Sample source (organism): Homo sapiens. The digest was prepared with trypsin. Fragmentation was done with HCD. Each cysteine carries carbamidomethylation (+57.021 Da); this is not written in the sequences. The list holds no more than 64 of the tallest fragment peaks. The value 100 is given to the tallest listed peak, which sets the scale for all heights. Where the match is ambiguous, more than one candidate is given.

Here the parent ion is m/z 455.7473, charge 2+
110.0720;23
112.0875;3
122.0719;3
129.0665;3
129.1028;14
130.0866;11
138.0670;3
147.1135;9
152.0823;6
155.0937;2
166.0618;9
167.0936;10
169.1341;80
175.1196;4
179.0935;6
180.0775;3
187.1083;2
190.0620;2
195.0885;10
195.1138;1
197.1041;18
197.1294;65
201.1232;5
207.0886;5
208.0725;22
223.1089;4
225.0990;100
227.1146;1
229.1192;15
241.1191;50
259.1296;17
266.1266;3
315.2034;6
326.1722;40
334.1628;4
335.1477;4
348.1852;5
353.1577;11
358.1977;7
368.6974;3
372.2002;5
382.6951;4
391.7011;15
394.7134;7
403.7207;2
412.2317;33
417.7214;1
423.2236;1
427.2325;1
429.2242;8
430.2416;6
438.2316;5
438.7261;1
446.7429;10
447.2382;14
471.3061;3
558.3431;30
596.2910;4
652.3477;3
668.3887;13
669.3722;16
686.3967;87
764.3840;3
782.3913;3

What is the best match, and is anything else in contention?
SHQSRPAK, 0.99

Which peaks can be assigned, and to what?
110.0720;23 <imm. H>
112.0875;3 <imm. R-NH3>
122.0719;3 <?>
129.0665;3 <?>
129.1028;14 <y1-H2O>
130.0866;11 <y1-NH3>
138.0670;3 <?>
147.1135;9 <y1>
152.0823;6 <?>
155.0937;2 <?>
166.0618;9 <?>
167.0936;10 <?>
169.1341;80 <?>
175.1196;4 <?>
179.0935;6 <?>
180.0775;3 <?>
187.1083;2 <?>
190.0620;2 <?>
195.0885;10 <?>
195.1138;1 <?>
197.1041;18 <a2>
197.1294;65 <?>
201.1232;5 <y2-NH3>
207.0886;5 <b2-H2O>
208.0725;22 <?>
223.1089;4 <?>
225.0990;100 <b2>
227.1146;1 <?>
229.1192;15 <?>
241.1191;50 <?>
259.1296;17 <?>
266.1266;3 <int. HQ>
315.2034;6 <y3>
326.1722;40 <?>
334.1628;4 <?>
335.1477;4 <b3-H2O>
348.1852;5 <?>
353.1577;11 <b3>
358.1977;7 <?>
368.6974;3 <?>
372.2002;5 <int. QSR>
382.6951;4 <b7++>
391.7011;15 <?>
394.7134;7 <?>
403.7207;2 <y7-NH3++>
412.2317;33 <y7++>
417.7214;1 <?>
423.2236;1 <?>
427.2325;1 <?>
429.2242;8 <?>
430.2416;6 <?>
438.2316;5 <?>
438.7261;1 <?>
446.7429;10 <precursor-H2O++>
447.2382;14 <precursor-NH3++>
471.3061;3 <y4>
558.3431;30 <y5>
596.2910;4 <b5>
652.3477;3 <?>
668.3887;13 <y6-H2O>
669.3722;16 <y6-NH3>
686.3967;87 <y6>
764.3840;3 <b7>
782.3913;3 <?>

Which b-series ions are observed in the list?
b2, b3, b5 and b7.

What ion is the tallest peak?
m/z: 225.0990 | Ion: b2 | Description: the first 2 residues (SH), charge 1+